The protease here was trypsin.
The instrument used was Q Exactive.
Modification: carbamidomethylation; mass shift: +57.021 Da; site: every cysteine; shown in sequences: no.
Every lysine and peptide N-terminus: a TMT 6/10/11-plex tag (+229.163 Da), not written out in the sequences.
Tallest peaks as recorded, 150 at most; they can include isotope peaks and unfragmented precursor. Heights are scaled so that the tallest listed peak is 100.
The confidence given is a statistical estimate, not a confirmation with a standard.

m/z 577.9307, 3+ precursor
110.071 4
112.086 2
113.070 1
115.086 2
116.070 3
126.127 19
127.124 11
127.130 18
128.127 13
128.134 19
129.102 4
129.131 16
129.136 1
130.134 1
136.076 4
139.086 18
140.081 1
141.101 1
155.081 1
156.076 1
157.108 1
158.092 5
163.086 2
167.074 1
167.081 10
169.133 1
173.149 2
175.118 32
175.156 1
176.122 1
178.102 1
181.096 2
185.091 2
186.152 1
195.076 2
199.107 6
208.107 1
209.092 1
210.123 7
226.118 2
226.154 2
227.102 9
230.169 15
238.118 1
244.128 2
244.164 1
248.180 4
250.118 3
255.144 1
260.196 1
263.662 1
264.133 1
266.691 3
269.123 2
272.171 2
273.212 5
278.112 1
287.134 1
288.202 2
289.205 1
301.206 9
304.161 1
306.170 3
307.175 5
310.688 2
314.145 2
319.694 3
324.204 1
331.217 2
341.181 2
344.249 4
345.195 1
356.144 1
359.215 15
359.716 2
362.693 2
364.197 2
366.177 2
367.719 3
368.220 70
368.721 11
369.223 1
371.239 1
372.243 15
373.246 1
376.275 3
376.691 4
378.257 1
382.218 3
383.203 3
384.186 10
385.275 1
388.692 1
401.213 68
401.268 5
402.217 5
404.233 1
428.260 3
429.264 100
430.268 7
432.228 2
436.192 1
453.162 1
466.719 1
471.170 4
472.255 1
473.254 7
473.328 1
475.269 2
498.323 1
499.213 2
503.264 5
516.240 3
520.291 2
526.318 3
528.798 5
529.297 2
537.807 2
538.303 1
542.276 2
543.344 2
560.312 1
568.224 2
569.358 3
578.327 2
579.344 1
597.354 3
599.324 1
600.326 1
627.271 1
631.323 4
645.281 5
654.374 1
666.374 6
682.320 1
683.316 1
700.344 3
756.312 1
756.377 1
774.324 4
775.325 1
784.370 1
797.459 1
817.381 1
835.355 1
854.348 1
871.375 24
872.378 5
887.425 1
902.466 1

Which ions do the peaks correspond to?
175.118 y1 | 304.161 y2 | 401.213 y3 | 516.240 y4 | 645.281 y5 | 774.324 y6 | 871.375 y7 | 436.192 y7²⁺ | 301.206 b1 | 372.243 b2 | 429.264 b3 | 526.318 b4 | 597.354 b5 | 157.108 y1-H2O | 158.092 y1-NH3 | 287.134 y2-NH3 | 383.203 y3-H2O | 384.186 y3-NH3 | 499.213 y4-NH3 | 627.271 y5-H2O | 756.312 y6-H2O | 854.348 y7-NH3 | 666.374 b6-H3PO4 | 273.212 a1 | 344.249 a2 | 401.268 a3 | 498.323 a4 | 569.358 a5 | 155.081 int. GP | 199.107 int. PE-CO | 209.092 int. PE-H2O | 226.118 int. AGP | 227.102 int. PE | 356.144 int. PEE | 471.170 int. PEED | 568.224 int. PPEED | 112.086 immonium R-NH3 | 230.169 whole tag | 126.127 reporter | 127.124 reporter | 127.130 reporter | 128.127 reporter | 128.134 reporter | 129.131 reporter | 129.136 reporter | 130.134 reporter | 176.122 y1 iso1 | 373.246 b2 iso1 | 402.217 y3 iso1 | 430.268 b3 iso1 | 775.325 y6 iso1 | 872.378 y7 iso1

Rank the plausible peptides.
AAGPAS[Phospho]PPEEDPER [99%]

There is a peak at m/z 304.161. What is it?
The ion at m/z 304.161 is y2, corresponding to the last 2 residues (ER), charge 1+.

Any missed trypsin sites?
No.

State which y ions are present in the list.
y1, y2, y3, y4, y5, y6 and y7.